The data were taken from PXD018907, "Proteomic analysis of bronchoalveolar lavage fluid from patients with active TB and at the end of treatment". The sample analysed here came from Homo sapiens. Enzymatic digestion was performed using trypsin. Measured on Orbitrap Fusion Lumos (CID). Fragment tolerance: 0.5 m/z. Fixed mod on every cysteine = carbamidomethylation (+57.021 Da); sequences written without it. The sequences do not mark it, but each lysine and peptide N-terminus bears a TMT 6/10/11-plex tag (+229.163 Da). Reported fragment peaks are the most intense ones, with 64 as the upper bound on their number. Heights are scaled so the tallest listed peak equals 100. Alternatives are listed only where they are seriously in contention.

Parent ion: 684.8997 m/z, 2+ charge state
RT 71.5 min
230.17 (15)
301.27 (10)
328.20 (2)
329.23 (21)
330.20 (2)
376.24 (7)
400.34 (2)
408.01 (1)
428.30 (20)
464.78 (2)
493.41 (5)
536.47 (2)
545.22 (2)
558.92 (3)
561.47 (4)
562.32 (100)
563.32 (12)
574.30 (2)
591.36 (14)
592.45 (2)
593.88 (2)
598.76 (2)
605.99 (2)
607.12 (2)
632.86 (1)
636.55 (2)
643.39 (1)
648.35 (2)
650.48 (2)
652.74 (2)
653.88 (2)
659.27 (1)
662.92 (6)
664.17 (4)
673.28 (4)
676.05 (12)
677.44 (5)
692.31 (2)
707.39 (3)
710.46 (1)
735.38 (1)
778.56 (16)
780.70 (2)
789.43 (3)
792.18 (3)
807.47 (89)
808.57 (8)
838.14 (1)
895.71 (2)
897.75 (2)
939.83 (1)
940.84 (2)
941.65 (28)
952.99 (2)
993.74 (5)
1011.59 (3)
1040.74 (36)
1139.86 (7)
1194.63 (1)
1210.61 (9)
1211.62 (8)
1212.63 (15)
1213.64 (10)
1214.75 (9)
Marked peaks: 376.24 y_1; 562.32 y_2; 677.44 y_3; 778.56 y_4; 941.65 y_5; 1040.74 y_6; 329.23 b_1; 428.30 b_2; 591.36 b_3; 692.31 b_4; 807.47 b_5; 993.74 b_6; 789.43 b_5-H2O; 301.27 a_1; 400.34 a_2; 676.05 precursor-H2O++; 592.45 b_3 13C; 808.57 b_5 13C
Shortlist: {"VVYTDWK": "99%"}
Modified residues: only the fixed ones
Elemental formula: C60[13C]8H103N11[15N]2O16
Calculated monoisotopic mass: 1367.7855 Da
Mass error: -0.5 ppm
Intensity explained: 69%
Cleavages seen: 6 of 6
From protein: Alpha-1-acid glycoprotein 1 (ORM1, P02763)
Protein's organism: Homo sapiens
Precursor neutral mass: 1367.785 Da
Order not fixed by the main ion series: none